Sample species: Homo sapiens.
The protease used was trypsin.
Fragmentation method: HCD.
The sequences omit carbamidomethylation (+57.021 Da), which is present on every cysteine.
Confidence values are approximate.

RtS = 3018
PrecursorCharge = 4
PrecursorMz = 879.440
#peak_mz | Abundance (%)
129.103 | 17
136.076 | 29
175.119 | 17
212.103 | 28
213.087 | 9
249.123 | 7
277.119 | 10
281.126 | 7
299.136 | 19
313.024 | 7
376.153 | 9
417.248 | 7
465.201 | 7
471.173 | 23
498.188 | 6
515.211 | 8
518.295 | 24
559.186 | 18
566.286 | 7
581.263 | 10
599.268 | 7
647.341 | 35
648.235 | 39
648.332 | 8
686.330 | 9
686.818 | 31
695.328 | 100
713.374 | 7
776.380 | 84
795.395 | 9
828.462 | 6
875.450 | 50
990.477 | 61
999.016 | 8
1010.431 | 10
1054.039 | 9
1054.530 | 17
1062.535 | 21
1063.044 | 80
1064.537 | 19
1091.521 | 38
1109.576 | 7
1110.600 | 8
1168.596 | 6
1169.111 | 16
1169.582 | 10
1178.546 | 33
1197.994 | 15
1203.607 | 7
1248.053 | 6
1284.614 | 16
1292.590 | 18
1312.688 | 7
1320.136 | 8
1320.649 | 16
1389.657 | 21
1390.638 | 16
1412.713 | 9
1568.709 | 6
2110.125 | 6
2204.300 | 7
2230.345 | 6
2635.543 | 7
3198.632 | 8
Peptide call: EGLNSVIKPTQYKPVPDEEPNSTDVEETLER selected as M+1
Estimated probability: 0.90
Calculated mass: 3512.7159 Da
Share of listed intensity explained: 69%
Bond coverage: 12 of 30
Protein's organism: Homo sapiens
Measured neutral mass: 3513.731 Da (M+1 peak)
Annotated peaks: imm(Y) 136.076, y1 175.119, internal PN 212.103, internal PD 213.087, internal PNS-H2O 281.126, internal PNS 299.136, y3 417.248, internal PDEE 471.173, internal PNSTD 515.211, y4 518.295, y10-NH3 2+ 581.263, y5 647.341, y12-H2O 2+ 686.330, y12-NH3 2+ 686.818, y12 2+ 695.328, b7 713.374, y6 776.380, y7 875.450, y8 990.477, b19-H2O 2+ 1054.039, b19-NH3 2+ 1054.530, b19 2+ 1063.044, y9 1091.521, b21 2+ 1168.596, y10 1178.546, b22-NH3 2+ 1203.607, y11 1292.590, b12-H2O 1312.688, b24 2+ 1320.136, b24 2+ 13C 1320.649, y12 1389.657